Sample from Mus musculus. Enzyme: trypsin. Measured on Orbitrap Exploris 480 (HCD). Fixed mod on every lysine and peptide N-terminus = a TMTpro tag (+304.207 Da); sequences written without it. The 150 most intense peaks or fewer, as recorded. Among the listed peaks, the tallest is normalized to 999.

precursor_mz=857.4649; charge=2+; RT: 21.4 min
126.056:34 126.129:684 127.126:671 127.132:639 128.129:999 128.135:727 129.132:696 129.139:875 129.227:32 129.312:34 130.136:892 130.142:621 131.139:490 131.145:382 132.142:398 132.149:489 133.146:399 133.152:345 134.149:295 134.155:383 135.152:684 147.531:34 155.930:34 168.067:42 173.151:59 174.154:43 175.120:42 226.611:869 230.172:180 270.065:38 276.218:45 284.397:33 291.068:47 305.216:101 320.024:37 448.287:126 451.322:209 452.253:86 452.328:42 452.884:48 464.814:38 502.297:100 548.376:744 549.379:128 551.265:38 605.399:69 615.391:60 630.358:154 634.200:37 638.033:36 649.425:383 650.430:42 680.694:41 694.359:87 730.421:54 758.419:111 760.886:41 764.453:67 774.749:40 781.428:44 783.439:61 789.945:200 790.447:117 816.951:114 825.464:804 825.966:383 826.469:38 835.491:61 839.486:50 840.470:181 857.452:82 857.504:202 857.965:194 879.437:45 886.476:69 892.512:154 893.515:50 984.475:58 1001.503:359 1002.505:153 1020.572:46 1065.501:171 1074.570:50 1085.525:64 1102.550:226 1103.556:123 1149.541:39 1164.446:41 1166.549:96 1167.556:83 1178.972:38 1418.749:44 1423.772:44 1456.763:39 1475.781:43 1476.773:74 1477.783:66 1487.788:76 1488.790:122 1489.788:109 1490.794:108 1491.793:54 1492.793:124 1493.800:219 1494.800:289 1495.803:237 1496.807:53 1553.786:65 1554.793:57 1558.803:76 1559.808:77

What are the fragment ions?
451.322 y(1)+ | 548.376 y(2)+ | 649.425 y(3)+ | 764.453 y(4)+ | 835.491 y(5)+ | 892.512 y(6)+ | 1020.572 y(7)+ | 452.253 b(1)+ | 694.359 b(3)+ | 879.437 b(5)+ | 1065.501 b(7)+ | 1166.549 b(8)+ | 502.297 b(2)-CH4SO+ | 630.358 b(3)-CH4SO+ | 758.419 b(4)-CH4SO+ | 886.476 b(6)-CH4SO+ | 1001.503 b(7)-CH4SO+ | 1102.550 b(8)-CH4SO+ | 825.464 parent-CH4SO++ | 305.216 whole tag | 126.129 reporter | 127.126 reporter | 127.132 reporter | 128.129 reporter | 128.135 reporter | 129.132 reporter | 129.139 reporter | 130.136 reporter | 130.142 reporter | 131.139 reporter | 131.145 reporter | 132.142 reporter | 132.149 reporter | 133.146 reporter | 133.152 reporter | 134.149 reporter | 134.155 reporter | 135.152 reporter | 452.328 y(1)+ 13C | 549.379 y(2)+ 13C | 650.430 y(3)+ 13C | 825.966 parent-CH4SO++ 13C | 826.469 parent-CH4SO++ 13C2 | 893.515 y(6)+ 13C | 1002.505 b(7)-CH4SO+ 13C | 1103.556 b(8)-CH4SO+ 13C | 1167.556 b(8)+ 13C

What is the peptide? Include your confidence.
M(ox)NQQGADTPK
Confidence: confident

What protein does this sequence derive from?
SEC14-like protein 2 (Sec14l2, Q99J08), residues 394 to 403.